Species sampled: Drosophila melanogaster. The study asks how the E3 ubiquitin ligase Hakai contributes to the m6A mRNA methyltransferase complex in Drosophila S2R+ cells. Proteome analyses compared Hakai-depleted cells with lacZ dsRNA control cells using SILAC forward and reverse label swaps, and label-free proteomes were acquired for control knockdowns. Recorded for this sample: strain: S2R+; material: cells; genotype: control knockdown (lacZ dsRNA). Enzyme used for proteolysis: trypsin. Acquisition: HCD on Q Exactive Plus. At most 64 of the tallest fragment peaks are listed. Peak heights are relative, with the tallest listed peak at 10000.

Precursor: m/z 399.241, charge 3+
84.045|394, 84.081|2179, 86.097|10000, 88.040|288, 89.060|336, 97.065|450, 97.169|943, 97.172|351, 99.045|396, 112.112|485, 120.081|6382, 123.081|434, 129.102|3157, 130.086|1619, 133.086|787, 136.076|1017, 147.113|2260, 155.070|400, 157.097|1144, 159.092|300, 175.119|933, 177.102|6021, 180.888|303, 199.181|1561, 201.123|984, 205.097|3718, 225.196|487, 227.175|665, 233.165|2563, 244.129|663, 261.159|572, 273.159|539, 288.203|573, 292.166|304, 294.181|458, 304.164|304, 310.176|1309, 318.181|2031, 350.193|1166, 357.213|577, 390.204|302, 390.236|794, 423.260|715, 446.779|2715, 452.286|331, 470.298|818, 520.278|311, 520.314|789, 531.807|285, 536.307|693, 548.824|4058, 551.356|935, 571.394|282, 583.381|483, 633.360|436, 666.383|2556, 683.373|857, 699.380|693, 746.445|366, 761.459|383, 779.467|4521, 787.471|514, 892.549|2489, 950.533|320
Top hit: VGFLLDKLYK - 99%
Mods: none; Formula: C59H94N12O14; Monoisotopic mass: 1194.7012 Da; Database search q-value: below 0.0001; Protein: RNA helicase (Gem3, Q9V3C4); Observed mass: 1194.701 Da
What each peak is: 84.081 immonium K-NH3 | 86.097 immonium L/I | 88.040 immonium D | 120.081 immonium F | 129.102 a2+ | 130.086 y1-NH3+ | 136.076 immonium Y | 147.113 y1+ | 157.097 b2+ | 177.102 int. GF-CO | 199.181 int. LL-CO | 205.097 int. GF | 227.175 int. LL | 233.165 int. FL-CO | 244.129 int. DK | 261.159 int. FL | 292.166 y2-H2O+ | 304.164 b3+ | 310.176 y2+ | 318.181 int. GFL | 357.213 int. LDK | 390.236 y6++ | 423.260 y3+ | 446.779 y7++ | 470.298 int. LLDK | 520.278 int. DKLY | 520.314 y8++ | 548.824 y9++ | 551.356 y4+ | 666.383 y5+ | 761.459 y6-H2O+ | 779.467 y6+ | 892.549 y7+